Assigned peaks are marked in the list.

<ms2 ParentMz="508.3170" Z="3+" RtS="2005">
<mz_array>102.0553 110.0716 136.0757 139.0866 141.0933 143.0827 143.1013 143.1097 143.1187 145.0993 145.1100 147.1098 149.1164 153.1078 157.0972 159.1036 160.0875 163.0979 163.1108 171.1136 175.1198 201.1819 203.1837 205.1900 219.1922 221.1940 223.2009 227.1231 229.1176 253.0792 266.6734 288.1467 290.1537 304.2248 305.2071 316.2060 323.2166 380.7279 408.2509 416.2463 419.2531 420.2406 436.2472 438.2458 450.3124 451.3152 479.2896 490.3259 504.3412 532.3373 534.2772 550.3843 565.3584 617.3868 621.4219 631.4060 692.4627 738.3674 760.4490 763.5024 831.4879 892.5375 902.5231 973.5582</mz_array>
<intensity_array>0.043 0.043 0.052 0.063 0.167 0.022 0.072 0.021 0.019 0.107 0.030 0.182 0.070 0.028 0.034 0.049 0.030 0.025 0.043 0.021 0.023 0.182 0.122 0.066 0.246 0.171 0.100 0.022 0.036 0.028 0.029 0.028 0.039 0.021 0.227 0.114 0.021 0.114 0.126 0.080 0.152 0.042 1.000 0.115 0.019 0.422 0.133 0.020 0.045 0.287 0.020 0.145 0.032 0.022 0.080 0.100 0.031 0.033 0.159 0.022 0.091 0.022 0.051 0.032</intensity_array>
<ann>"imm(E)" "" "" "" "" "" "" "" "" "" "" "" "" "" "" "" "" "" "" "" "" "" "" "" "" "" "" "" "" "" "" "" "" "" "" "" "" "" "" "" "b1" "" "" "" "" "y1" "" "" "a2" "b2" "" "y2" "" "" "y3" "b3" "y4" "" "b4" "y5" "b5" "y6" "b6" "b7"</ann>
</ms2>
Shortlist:
1. (itraq8)-NIVEAAAVK(itraq8) | 0.99
Modified residues: an iTRAQ 8-plex tag on the N-terminus and an iTRAQ 8-plex tag on K9
Chemical formula: C54[13C]14H119N17[15N]2O19
Precursor error: -3.2 ppm
Intensity explained: 28%
Bonds covered: 8 of 8
Measured neutral mass: 1521.929 Da
Residues the ladder does not order: none

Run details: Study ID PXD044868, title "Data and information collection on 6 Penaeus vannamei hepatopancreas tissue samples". Sample: Penaeus vannamei. Peptides were produced with trypsin as the protease. Mass spectrometer used: Q Exactive HF.